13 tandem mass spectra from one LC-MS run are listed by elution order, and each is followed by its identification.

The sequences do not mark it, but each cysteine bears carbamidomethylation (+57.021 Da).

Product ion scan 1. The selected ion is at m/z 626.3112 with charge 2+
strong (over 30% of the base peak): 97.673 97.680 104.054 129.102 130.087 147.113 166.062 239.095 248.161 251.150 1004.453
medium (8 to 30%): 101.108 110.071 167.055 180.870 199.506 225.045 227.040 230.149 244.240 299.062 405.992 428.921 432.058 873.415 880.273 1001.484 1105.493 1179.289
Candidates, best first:
  IHDRYSTMTK	highly likely, 90%
Peak assignments:
147.113	y1
248.161	y2
1001.484	y8
251.150	b2
873.415	b7
1004.453	b8
1105.493	b9
129.102	y1-H2O
130.087	y1-NH3
230.149	y2-H2O
101.108	immonium K
104.054	immonium M
110.071	immonium H

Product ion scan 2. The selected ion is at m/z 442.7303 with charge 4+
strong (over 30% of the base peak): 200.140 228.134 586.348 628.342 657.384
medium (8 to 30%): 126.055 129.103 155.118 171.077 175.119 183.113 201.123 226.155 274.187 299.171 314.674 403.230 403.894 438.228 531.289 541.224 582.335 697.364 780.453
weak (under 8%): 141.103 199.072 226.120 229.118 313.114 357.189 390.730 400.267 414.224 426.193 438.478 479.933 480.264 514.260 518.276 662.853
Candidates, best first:
  QSDLDERAPKPQEVR	almost certain, 99%
Peak assignments:
175.119	y1
274.187	y2
403.230	y3
531.289	y4
628.342	y5
314.674	y5++
403.894	y10+++
662.853	y11++
479.933	y12+++
518.276	y13+++
514.260	y4-NH3
199.072	b2-NH3
313.114	b3-H2O
541.224	b5-H2O
438.228	prec-H2O++++
438.478	prec-NH3++++
357.189	ERA internal
480.264	y12+++ isotope
Another precursor seems to contribute: NLAWRPK (2+, m/z 442.76): b2 228.134, b3 299.171, y3 400.267, y4 586.348, y5 657.384

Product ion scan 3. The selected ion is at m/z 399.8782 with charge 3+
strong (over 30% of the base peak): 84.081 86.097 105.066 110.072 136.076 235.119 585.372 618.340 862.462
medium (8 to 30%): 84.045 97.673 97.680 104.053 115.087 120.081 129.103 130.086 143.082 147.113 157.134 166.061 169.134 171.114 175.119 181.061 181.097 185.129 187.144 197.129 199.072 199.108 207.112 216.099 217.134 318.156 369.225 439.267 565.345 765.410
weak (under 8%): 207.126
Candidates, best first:
  TPHPFSMRPK	almost certain, 99%
Peak assignments:
147.113	y1
618.340	y5
765.410	y6
862.462	y7
199.108	b2
129.103	y1-H2O
130.086	y1-NH3
181.097	b2-H2O
318.156	b3-H2O
171.114	a2
84.081	immonium K-NH3
104.053	immonium M
110.072	immonium H
120.081	immonium F

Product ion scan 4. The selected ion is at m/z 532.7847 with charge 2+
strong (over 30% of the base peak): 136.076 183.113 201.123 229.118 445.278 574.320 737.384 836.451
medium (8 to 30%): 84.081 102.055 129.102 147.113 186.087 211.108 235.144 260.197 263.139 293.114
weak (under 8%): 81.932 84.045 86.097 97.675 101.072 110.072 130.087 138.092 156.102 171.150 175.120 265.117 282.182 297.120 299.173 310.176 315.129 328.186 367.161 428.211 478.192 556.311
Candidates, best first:
  EVVYEGQLK	almost certain, 99%
Peak assignments:
147.113	y1
260.197	y2
445.278	y4
574.320	y5
737.384	y6
836.451	y7
229.118	b2
328.186	b3
129.102	y1-H2O
130.087	y1-NH3
556.311	y5-H2O
211.108	b2-H2O
310.176	b3-H2O
102.055	a1
201.123	a2
186.087	GQ internal
235.144	VY-CO internal
263.139	VY internal
265.117	YE-CO internal
293.114	YE internal
297.120	EGQ-H2O internal
299.173	GQL internal
315.129	EGQ internal
428.211	EGQL internal
478.192	YEGQ internal
84.045	immonium E-H2O
84.081	immonium K-NH3
86.097	immonium L/I
101.072	immonium Q
136.076	immonium Y

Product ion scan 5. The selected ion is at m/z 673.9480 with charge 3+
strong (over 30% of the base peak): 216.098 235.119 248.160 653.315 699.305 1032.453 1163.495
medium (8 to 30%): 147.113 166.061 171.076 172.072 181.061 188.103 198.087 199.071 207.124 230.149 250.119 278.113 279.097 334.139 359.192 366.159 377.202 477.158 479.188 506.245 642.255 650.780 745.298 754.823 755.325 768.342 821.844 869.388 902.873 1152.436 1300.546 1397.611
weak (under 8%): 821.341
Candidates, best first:
  TNYDEPHMYTDFEETK	almost certain, 99%
Peak assignments:
147.113	y1
248.160	y2
377.202	y3
506.245	y4
653.315	y5
768.342	y6
869.388	y7
1032.453	y8
1163.495	y9
1300.546	y10
650.780	y10++
1397.611	y11
699.305	y11++
821.341	y13++
902.873	y14++
216.098	b2
230.149	y2-H2O
359.192	y3-H2O
754.823	y12-H2O++
198.087	b2-H2O
199.071	b2-NH3
477.158	b4-NH3
188.103	a2
207.124	PH-CO internal
235.119	PH internal
250.119	NY-CO internal
278.113	NY internal
279.097	YD internal
366.159	PHM internal
479.188	DEPH internal
745.298	PHMYTD internal
755.325	y12-H2O++ isotope
821.844	y13++ isotope

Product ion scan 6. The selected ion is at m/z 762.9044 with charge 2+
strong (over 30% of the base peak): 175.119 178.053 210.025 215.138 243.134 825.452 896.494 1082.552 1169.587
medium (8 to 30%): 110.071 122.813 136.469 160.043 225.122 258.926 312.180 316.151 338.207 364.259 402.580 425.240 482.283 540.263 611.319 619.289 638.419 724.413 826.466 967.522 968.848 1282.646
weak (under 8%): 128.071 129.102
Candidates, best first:
  ELLSDAATLEAVHR	almost certain, 99%
Peak assignments:
175.119	y1
312.180	y2
482.283	y4
611.319	y5
724.413	y6
825.452	y7
896.494	y8
967.522	y9
1082.552	y10
1169.587	y11
243.134	b2
225.122	b2-H2O
338.207	b3-H2O
425.240	b4-H2O
540.263	b5-H2O
215.138	a2
316.151	LSD internal
110.071	immonium H

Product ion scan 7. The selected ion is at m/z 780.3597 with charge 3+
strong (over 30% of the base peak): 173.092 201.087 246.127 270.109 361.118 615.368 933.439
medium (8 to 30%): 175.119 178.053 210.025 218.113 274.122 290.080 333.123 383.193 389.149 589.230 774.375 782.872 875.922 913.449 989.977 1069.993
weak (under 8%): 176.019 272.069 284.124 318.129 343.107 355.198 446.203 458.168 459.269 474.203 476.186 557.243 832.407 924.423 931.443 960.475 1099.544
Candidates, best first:
  AECIDSVTESMSVAEDAAAARR	highly likely, 90%
Peak assignments:
175.119	y1
615.368	y6
782.872	y15++
832.407	y16++
875.922	y17++
933.439	y18++
989.977	y19++
1069.993	y20++
201.087	b2
361.118	b3
474.203	b4
589.230	b5
913.449	y9-NH3
1099.544	y11-NH3
924.423	y18-H2O++
343.107	b3-H2O
173.092	a2
333.123	a3
446.203	a4
246.127	CI-CO internal
272.069	EC-H2O internal
274.122	CI internal
290.080	EC internal
318.129	TES internal
389.149	CID internal

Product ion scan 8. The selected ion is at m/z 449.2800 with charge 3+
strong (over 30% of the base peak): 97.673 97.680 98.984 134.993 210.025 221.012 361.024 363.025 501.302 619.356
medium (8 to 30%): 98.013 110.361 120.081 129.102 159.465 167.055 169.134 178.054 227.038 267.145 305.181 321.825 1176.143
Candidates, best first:
  KVFPFIIPVSAK	highly likely, 90%
Peak assignments:
305.181	y3
501.302	y5
619.356	b5
129.102	y1-H2O
120.081	immonium F

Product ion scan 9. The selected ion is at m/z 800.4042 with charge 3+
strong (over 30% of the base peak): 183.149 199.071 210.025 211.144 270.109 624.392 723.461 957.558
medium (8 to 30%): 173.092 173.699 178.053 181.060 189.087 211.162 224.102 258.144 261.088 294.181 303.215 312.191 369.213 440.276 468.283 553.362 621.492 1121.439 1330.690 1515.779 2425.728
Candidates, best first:
  ESAPLTGVEGEGWEAYVALHRK	highly likely, 90%
Peak assignments:
303.215	y2
440.276	y3
553.362	y4
624.392	y5
723.461	y6
957.558	y8
1515.779	y13
199.071	b2-H2O
270.109	b3-H2O
189.087	a2
258.144	TGV internal
294.181	PLT-H2O internal
312.191	PLT internal
369.213	SAPL internal
468.283	PLTGV internal

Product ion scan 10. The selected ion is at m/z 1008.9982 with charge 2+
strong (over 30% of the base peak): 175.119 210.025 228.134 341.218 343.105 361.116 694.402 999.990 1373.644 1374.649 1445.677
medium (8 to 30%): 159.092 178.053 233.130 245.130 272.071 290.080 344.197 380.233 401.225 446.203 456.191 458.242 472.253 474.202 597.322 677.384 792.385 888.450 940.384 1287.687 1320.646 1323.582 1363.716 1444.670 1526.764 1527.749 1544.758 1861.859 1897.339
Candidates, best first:
  ECALYNSSGLLDYISRR	highly likely, 90%
Peak assignments:
175.119	y1
694.402	y5
290.080	b2
361.116	b3
474.202	b4
1323.582	b12
401.225	y3-NH3
677.384	y5-NH3
792.385	y6-NH3
1363.716	y12-NH3
1526.764	y13-NH3
272.071	b2-H2O
343.105	b3-H2O
456.191	b4-H2O
446.203	a4
999.990	prec-H2O++
Another precursor seems to contribute: LNIMVAPCVEYQYVSTK (2+, m/z 1008.00): b2 228.134, b3 341.218, y5 597.322, y7 888.450, y11 1373.644, y12 1444.670

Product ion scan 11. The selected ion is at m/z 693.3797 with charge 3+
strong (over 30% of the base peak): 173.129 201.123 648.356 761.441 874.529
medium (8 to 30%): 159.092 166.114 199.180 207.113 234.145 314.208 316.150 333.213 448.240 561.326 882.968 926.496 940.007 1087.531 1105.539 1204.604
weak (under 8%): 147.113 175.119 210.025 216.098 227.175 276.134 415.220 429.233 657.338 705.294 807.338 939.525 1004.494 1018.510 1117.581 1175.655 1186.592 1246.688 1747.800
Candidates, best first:
  SLLSTSDKADSVLLSLDVSK	almost certain, 99%
Peak assignments:
147.113	y1
234.145	y2
333.213	y3
448.240	y4
561.326	y5
648.356	y6
761.441	y7
874.529	y8
1175.655	y11
1246.688	y12
882.968	y17++
201.123	b2
314.208	b3
1018.510	b10
1105.539	b11
1204.604	b12
1087.531	b11-H2O
1186.592	b12-H2O
173.129	a2
199.180	LL-CO internal
227.175	LL internal
316.150	SLD internal
415.220	DSVL internal
429.233	LSLD internal

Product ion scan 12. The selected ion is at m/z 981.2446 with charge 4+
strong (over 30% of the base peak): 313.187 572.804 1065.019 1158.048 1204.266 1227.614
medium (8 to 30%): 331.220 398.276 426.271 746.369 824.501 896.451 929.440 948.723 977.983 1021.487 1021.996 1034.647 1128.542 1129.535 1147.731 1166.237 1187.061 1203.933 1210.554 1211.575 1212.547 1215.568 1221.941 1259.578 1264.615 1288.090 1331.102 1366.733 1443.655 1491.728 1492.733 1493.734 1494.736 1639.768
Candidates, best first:
  IQAILERPLLNSGSDGESSYGFSLQDFWLHTERR	almost certain, 99%
Peak assignments:
331.220	y2
572.804	y8++
896.451	y14++
977.983	y15++
1021.487	y16++
1065.019	y17++
1129.535	y18++
1158.048	y19++
1215.568	y20++
1331.102	y23++
1128.542	y29+++
1166.237	y30+++
1203.933	y31+++
1227.614	y32+++
313.187	b3
426.271	b4
824.501	b7
1034.647	b9
1147.731	b10
398.276	a4
1021.996	y16++ isotope
1204.266	y31+++ isotope

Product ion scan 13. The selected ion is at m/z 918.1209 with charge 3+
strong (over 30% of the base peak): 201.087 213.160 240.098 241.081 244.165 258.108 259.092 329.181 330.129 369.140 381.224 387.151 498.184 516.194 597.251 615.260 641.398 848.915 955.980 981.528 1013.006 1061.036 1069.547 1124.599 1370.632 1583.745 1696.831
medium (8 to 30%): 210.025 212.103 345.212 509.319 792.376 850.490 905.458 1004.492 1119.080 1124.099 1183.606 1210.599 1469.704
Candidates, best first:
  EGAEEVLNTILNVCNDMGNAVKHPK	almost certain, 99%
Peak assignments:
244.165	y2
381.224	y3
509.319	y4
850.490	y8
981.528	y9
1210.599	y11
1370.632	y12
1469.704	y13
1583.745	y14
792.376	y14++
1696.831	y15
848.915	y15++
905.458	y16++
955.980	y17++
1013.006	y18++
1069.547	y19++
1119.080	y20++
1183.606	y21++
258.108	b3
387.151	b4
516.194	b5
615.260	b6
1004.492	y18-NH3++
1061.036	y19-NH3++
240.098	b3-H2O
369.140	b4-H2O
498.184	b5-H2O
597.251	b6-H2O
201.087	AE internal
213.160	VL internal
241.081	EE-H2O internal
259.092	EE internal
329.181	LNT internal
330.129	AEE internal

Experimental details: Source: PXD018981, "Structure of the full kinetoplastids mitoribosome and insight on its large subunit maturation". The study covers Leishmania tarentolae and Trypanosoma cruzi cruzi. Cryo-EM study of mitoribosomes purified from the kinetoplastid parasites Leishmania tarentolae and Trypanosoma cruzi. Proteomics of the purified mitoribosome samples identifies their protein composition. The two species are analysed separately, without a treatment comparison. The protease used was trypsin. Instrument: Q Exactive, HCD.